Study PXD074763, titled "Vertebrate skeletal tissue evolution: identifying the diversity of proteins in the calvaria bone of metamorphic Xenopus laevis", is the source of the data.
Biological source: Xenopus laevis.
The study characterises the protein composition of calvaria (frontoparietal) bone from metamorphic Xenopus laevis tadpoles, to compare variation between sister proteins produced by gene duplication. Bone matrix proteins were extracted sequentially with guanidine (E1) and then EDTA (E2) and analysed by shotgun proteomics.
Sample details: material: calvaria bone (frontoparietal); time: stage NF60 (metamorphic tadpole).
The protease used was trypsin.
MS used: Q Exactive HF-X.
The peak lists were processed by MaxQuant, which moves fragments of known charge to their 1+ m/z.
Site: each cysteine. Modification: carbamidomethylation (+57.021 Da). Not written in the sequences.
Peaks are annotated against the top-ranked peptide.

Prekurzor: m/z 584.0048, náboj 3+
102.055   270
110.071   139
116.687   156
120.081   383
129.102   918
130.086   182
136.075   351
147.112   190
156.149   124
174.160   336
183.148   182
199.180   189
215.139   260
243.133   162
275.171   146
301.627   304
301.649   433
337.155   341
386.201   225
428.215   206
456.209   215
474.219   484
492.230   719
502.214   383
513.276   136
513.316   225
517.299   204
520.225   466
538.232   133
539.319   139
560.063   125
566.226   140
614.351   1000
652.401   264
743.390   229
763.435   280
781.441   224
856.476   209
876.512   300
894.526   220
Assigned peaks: 147.112: y1 +K | 275.171: y2 +Q | 517.299: y4 +IE | 614.351: y5 +P | 743.390: y6 +E | 856.476: y7 +L | 243.133: b2 +EI | 539.319: b5 +KPA | 652.401: b6 +L | 781.441: b7 +E | 894.526: b8 +L | 129.102: y1-H2O | 130.086: y1-NH3 | 386.201: y3-H2O | 763.435: b7-H2O | 876.512: b8-H2O | 102.055: a1 | 215.139: a2
Candidate peptides:
- EIKPALELLEPIEQK 0.99
Modifications: none
Elemental formula: C80H136N18O25
Monoisotopic mass: 1748.9924 Da
Precursor error: +0.1 ppm
Backbone bonds with an ion: 10 of 14
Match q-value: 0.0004
Precursor neutral mass: 1748.993 Da
Residues whose order the peaks leave open: E1-I2, K3-A5, I12-E13